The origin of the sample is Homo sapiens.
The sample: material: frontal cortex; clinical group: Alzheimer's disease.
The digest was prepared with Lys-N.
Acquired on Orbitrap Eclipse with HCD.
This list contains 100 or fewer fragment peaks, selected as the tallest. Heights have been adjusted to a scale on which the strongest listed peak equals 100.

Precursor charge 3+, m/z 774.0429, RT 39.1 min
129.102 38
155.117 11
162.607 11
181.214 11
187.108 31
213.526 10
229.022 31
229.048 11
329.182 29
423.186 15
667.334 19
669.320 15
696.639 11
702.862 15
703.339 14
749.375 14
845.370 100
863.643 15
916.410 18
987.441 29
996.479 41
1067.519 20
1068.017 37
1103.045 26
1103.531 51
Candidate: KAEPPKAPEQEQAAPGPAAGGEAP with a sodium ion in place of a proton (+21.982 Da) (unlocalised) - possible, 40%; alternatively another sequence or form - possible, 60%
Neutral mass: 2319.107 Da
Peak assignments: y(2) (187.108), b(3) (329.182), b(12)++ (667.334), b(13)++ (702.862), y(10) (845.370), y(11) (916.410), y(12) (987.441), y(21)++ (996.479), b(22)++ (1067.519), b(22)++ isotope (1068.017), b(23)++ (1103.045)